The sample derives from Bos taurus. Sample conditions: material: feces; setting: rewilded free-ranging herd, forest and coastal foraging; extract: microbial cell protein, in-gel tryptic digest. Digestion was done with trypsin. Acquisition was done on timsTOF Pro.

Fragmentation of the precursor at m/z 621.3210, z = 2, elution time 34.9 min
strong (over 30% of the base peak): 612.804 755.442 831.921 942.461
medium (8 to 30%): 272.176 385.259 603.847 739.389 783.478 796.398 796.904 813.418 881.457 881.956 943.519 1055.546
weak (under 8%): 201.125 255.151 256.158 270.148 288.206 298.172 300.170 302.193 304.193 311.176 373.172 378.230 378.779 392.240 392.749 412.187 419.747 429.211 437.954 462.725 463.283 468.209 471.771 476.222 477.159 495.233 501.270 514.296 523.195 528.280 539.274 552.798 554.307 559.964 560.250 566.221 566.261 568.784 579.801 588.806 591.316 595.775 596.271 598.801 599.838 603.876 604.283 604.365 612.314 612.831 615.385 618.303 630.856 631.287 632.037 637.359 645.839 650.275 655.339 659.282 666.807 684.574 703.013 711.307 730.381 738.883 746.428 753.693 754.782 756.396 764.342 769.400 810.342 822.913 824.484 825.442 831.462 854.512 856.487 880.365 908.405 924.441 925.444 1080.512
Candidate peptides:
1. WLQ[Deamidated]GNQELPR - 0.99
Modified residues: deamidation on Q3
Monoisotopic mass: 1240.6200 Da
Matched intensity: 27%
Backbone bonds with an ion: 6 of 9
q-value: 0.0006
Residues whose order the peaks leave open: N5-Q6, L8-R10
Assigned peaks: 300.17 (b2); 385.26 (y3); 412.19 (b3-NH3); 429.21 (b3); 462.73 (y8-H2O++); 514.30 (y4); 528.28 (y9++); 612.31 (p-H2O++); 612.80 (p-NH3++); 711.31 (b6-NH3); 756.40 (y6); 796.40 (y7-NH3); 813.42 (y7); 924.44 (y8-H2O); 925.44 (y8-NH3); 942.46 (y8); 1055.55 (y9)